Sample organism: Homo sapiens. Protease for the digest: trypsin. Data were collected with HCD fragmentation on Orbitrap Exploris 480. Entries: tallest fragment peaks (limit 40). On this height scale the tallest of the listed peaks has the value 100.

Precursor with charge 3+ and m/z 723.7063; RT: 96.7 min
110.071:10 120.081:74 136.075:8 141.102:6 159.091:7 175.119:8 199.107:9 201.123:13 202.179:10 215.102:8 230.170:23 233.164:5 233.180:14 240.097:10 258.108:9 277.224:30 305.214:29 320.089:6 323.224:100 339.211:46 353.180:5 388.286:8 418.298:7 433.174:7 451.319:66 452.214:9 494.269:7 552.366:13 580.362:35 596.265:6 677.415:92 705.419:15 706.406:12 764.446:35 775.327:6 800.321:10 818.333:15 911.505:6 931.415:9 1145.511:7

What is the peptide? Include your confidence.
* EQLQDM[Oxidation]GLVDLFSPEK[TMTpro], probability 0.99

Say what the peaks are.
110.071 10 unassigned
120.081 74 immonium F
136.075 8 unassigned
141.102 6 unassigned
159.091 7 unassigned
175.119 8 unassigned
199.107 9 unassigned
201.123 13 unassigned
202.179 10 unassigned
215.102 8 int. VD
230.170 23 unassigned
233.164 5 unassigned
233.180 14 unassigned
240.097 10 b2-H2O
258.108 9 b2
277.224 30 unassigned
305.214 29 cleaved tag
320.089 6 int. DM[Oxidation]G
323.224 100 unassigned
339.211 46 y3++
353.180 5 b3-H2O
388.286 8 unassigned
418.298 7 unassigned
433.174 7 int. DM[Oxidation]GL
451.319 66 y1
452.214 9 unassigned
494.269 7 unassigned
552.366 13 unassigned
580.362 35 y2
596.265 6 b5-H2O
677.415 92 y3
705.419 15 unassigned
706.406 12 unassigned
764.446 35 y4
775.327 6 unassigned
800.321 10 b7-H2O
818.333 15 b7
911.505 6 y5
931.415 9 b8
1145.511 7 b10

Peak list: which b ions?
b2, b7, b8 and b10.

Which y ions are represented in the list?
y1, y2, y3, y4 and y5.